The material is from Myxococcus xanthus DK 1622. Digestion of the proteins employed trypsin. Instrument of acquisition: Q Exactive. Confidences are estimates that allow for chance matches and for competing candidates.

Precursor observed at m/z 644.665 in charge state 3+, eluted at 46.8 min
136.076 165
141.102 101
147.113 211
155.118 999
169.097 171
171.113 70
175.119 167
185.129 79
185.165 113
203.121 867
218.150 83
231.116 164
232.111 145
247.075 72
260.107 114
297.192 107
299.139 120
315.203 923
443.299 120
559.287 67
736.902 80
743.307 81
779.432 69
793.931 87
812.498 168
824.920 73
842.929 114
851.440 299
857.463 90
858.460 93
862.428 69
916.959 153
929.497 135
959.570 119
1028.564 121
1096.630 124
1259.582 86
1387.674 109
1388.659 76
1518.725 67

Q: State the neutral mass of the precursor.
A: The m/z less the proton mass (1.00728), all multiplied by 3, is 1930.973 Da.

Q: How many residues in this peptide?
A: Residues: 17.

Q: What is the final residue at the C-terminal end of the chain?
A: That is lysine (K).

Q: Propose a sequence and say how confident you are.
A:
#1 VMDNTQFHFGQALKPAK | 99%

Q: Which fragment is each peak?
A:
141.102  int. PA-CO
147.113  y1
169.097  int. PA
185.129  int. AL
203.121  a2
218.150  y2
231.116  b2
247.075  int. MD
297.192  y3-H2O
315.203  y3
443.299  y4
736.902  y13(2+)
793.931  y14(2+)
812.498  y8
842.929  y15-NH3(2+)
851.440  y15(2+)
916.959  y16(2+)
959.570  y9
1096.630  y10